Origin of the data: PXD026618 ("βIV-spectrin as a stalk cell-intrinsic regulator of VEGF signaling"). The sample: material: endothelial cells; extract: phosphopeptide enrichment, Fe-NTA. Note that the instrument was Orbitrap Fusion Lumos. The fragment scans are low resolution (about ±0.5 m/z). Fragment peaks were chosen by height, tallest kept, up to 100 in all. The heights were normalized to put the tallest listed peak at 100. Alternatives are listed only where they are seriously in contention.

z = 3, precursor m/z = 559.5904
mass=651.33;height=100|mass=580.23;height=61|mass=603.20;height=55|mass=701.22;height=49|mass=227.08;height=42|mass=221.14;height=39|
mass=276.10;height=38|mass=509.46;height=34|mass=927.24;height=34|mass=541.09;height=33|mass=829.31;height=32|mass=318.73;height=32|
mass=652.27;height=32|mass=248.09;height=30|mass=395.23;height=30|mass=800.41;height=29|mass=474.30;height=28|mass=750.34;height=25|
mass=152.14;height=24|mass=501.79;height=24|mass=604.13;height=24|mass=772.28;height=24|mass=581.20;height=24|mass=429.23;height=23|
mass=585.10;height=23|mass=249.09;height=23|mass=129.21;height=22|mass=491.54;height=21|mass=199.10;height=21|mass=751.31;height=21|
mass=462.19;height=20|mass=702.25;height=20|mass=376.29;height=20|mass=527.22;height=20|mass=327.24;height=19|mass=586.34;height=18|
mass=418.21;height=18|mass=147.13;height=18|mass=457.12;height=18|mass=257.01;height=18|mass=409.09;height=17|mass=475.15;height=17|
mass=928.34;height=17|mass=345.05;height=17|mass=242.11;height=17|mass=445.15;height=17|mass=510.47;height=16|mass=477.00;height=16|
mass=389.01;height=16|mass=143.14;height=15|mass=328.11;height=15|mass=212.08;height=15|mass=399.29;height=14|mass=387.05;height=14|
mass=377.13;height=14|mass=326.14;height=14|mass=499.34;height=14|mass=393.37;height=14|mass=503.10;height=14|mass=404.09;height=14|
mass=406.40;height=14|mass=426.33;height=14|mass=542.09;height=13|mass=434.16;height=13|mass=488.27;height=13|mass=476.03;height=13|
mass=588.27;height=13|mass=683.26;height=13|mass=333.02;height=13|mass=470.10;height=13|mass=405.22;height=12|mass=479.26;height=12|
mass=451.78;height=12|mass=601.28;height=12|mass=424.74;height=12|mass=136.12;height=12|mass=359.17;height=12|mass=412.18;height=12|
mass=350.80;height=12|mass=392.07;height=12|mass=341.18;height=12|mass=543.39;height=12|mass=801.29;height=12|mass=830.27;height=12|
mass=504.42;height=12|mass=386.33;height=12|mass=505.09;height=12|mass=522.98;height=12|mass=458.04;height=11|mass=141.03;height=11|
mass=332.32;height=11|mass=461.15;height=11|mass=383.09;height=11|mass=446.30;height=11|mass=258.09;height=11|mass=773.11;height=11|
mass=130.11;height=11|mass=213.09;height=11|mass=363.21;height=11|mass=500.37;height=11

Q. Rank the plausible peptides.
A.
* KFS(ph)EEPEVAANFTK, secure

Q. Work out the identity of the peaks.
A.
ion	m/z
y1	147.13
y2	248.09
y3	395.23
y5	580.23
y6	651.33
y7	750.34
b2	276.10
b7	927.24
b5-H3PO4	603.20
b7-H3PO4	829.31
b5 or y12(2+)	701.22
y5 13C	581.20
b5-H3PO4 13C	604.13
y6 13C	652.27
b7-H3PO4 13C	830.27

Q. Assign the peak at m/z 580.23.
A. The ion observed at m/z 580.23 is y5. It represents the last 5 residues (ANFTK), charge 1+.

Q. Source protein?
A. Nucleolar protein 56 (Nop56, Q9D6Z1), residues 552 to 565.

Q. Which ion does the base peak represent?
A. The ion y6 accounts for m/z 651.33: the last 6 residues (AANFTK), charge 1+.

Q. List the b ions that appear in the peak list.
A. b2 and b7.